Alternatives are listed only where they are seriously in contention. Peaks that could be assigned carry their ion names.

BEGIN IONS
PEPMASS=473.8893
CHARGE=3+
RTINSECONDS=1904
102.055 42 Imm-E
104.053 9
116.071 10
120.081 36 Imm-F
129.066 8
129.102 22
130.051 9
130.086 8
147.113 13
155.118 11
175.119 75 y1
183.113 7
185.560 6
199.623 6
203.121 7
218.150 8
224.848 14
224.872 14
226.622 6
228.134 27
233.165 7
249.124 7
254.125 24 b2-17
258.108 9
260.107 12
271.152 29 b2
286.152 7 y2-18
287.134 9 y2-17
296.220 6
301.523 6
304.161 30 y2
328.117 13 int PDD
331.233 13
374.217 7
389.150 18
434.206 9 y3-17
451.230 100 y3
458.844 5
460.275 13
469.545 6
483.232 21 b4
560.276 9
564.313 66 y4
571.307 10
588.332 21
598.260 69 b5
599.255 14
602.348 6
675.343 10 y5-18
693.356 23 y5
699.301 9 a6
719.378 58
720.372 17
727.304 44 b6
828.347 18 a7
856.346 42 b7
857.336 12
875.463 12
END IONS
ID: NRPDDEELFER (99%)
Chemical formula: C59H90N18O23
Calculated monoisotopic mass: 1418.6426 Da
Precursor mass error: +2.4 ppm
Matched intensity: 60%
Bonds covered: 8 of 10
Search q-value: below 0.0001
Observed mass: 1418.646 Da
Order taken from the database: N1-R2, P3-D4
Looks chimeric with: AGVMQEIAK/2 at m/z 473.76, with b2 129.066, y1 147.113, y2 218.150, b3 228.134, y3 331.233, y4 460.275, y5 588.332, y6 719.378, y8 875.463

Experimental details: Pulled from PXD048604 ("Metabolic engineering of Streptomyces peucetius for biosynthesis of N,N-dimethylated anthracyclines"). The biological material was derived from Streptomyces peucetius subsp. caesius. Cleavage enzyme: trypsin. MS/MS on Q Exactive HF, fragmentation by HCD.